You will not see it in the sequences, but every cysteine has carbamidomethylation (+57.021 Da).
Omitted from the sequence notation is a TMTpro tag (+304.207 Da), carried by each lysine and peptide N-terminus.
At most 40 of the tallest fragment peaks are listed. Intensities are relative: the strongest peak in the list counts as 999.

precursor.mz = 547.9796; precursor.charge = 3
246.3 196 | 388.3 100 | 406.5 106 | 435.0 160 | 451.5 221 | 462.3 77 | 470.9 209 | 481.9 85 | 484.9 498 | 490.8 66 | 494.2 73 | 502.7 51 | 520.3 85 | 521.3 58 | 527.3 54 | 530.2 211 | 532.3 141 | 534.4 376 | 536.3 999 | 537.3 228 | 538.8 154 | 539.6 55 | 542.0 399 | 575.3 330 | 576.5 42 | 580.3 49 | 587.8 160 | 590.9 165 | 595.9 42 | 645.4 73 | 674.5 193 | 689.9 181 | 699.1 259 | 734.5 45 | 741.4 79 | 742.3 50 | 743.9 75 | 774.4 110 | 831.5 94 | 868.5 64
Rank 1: QVLEGHVLSEAR
Confidence in the match: high
Theoretical neutral mass: 1640.9171 Da
Mass error: -0.1 ppm
Matched intensity: 53%
Cleavages seen: 9 of 11
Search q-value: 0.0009
Protein match: Cytochrome P450 1B1 (CYP1B1, Q16678)
Protein positions: 164-175
Organism: Homo sapiens
Measured neutral mass: 1640.917 Da
Residues the ladder does not order: Q1-V2, S9-E10
Peak assignments: 246.3 (y2); 406.5 (y7^2); 435.0 (y8^2); 462.3 (y4); 484.9 (b6^2); 532.3 (b2); 534.4 (b7^2); 542.0 (precursor-18^3); 575.3 (y5); 576.5 (y5+i); 590.9 (b8^2); 645.4 (b3); 674.5 (y6); 689.9 (b10-18^2); 699.1 (b10^2); 734.5 (b11^2); 774.4 (b4); 831.5 (b5); 868.5 (y8)

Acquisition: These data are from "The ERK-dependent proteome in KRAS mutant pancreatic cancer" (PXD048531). The sample comes from Homo sapiens. The sample: material: cultured cells; health: pancreatic ductal adenocarcinoma (KRAS mutant); extract: total peptides (global proteome); multiplexed conditions: SCH772984 1 uM vs vehicle (DMSO), 1 h and 24 h; fraction: 16. The peptides come from proteins digested with trypsin. Acquired on Orbitrap Fusion Lumos with CID. Fragment masses are of low resolution, good to about 0.5 m/z.